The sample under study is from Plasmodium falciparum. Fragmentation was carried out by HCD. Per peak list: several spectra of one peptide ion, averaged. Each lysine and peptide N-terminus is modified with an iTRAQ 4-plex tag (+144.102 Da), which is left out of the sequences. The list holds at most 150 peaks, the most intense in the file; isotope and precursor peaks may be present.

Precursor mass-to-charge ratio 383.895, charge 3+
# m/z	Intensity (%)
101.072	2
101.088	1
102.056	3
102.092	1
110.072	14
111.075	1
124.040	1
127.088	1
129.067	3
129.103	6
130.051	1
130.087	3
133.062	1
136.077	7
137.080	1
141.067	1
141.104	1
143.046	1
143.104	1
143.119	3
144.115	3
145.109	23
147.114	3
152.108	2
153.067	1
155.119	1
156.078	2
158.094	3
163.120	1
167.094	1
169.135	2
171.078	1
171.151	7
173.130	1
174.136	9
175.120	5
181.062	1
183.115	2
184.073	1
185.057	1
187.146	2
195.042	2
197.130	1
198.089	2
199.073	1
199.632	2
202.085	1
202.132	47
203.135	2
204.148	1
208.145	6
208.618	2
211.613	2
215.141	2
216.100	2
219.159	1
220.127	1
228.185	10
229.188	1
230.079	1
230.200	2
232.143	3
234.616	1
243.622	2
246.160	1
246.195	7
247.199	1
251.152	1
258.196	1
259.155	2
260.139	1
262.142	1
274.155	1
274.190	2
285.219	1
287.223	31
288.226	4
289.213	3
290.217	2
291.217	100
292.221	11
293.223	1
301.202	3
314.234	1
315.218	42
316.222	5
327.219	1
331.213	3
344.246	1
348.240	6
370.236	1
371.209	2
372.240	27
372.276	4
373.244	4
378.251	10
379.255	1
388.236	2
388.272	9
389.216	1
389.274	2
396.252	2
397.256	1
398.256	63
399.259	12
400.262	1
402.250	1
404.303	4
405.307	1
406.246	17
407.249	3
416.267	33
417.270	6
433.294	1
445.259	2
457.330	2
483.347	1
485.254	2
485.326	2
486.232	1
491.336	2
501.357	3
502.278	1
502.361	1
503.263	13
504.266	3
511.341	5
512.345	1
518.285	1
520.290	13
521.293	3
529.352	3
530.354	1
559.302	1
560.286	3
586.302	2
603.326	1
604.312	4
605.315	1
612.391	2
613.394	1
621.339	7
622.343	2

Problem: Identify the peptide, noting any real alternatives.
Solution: GITITNDK - confident

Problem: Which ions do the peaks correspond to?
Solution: tag ion 145.11, a1 174.14, int(IT-CO) 187.15, int(IT-H2O) 197.13, int(TN-H2O) 198.09, int(ND-CO) 202.09, b1 202.13, b1 13C 203.14, int(IT) 215.14, int(TN) 216.10, int(ND) 230.08, y1-NH3 274.19, a2 287.22, a2 13C 288.23, y1 291.22, y1 13C 292.22, y1 13C2 293.22, b2 315.22, b2 13C 316.22, y2-H2O 388.24, a3 388.27, y2-NH3 389.22, a3 13C 389.27, b3-H2O 398.26, b3-H2O 13C 399.26, b3-H2O 13C2 400.26, y2 406.25, y2 13C 407.25, b3 416.27, b3 13C 417.27, a4 501.36, y3-H2O 502.28, a4 13C 502.36, y3-NH3 503.26, y3-NH3 13C 504.27, b4-H2O 511.34, b4-H2O 13C 512.35, y3 520.29, y3 13C 521.29, b4 529.35, b4 13C 530.35, y4-H2O 603.33, y4-NH3 604.31, y4-NH3 13C 605.32, b5-H2O 612.39, b5-H2O 13C 613.39, y4 621.34, y4 13C 622.34

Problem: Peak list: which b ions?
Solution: b1, b2, b3 and b4.